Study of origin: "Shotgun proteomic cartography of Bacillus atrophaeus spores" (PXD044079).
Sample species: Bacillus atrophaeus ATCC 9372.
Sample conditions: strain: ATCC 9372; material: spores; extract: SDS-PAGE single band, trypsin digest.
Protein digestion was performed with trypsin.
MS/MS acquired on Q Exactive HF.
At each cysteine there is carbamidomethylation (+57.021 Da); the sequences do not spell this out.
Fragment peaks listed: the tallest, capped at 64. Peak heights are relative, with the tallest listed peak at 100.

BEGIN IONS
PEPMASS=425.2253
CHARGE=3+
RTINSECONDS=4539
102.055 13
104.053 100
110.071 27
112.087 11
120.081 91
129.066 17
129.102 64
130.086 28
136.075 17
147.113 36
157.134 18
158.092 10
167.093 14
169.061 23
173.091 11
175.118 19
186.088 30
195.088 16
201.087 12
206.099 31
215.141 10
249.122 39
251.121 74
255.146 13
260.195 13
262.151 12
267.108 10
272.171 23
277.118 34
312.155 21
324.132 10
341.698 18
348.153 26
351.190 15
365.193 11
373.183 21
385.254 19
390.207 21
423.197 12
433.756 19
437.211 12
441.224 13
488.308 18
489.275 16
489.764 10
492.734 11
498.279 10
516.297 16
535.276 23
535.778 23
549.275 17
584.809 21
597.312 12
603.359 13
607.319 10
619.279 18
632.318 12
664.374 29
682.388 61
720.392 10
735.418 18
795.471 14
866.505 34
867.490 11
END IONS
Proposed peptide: MFEAIGHEVLK
Match probability: 0.99
Modifications: none
Theoretical neutral mass: 1272.6536 Da
Share of listed intensity explained: 60%
Backbone bonds with an ion: 7 of 10
What each peak is:
* 147.113 = y1
* 260.195 = y2
* 488.308 = y4
* 682.388 = y6
* 341.698 = y6(2+)
* 795.471 = y7
* 866.505 = y8
* 433.756 = y8(2+)
* 498.279 = y9(2+)
* 129.102 = y1-H2O
* 130.086 = y1-NH3
* 664.374 = y6-H2O
* 489.275 = y9-H2O(2+)
* 489.764 = y9-NH3(2+)
* 251.121 = a2
* 167.093 = int. GH-CO
* 173.091 = int. EA-CO
* 195.088 = int. GH
* 201.087 = int. EA
* 249.122 = int. FE-CO
* 267.108 = int. HE
* 277.118 = int. FE
* 324.132 = int. GHE
* 348.153 = int. FEA
* 423.197 = int. GHEV
* 437.211 = int. IGHE
* 102.055 = E immonium
* 104.053 = M immonium
* 110.071 = H immonium
* 120.081 = F immonium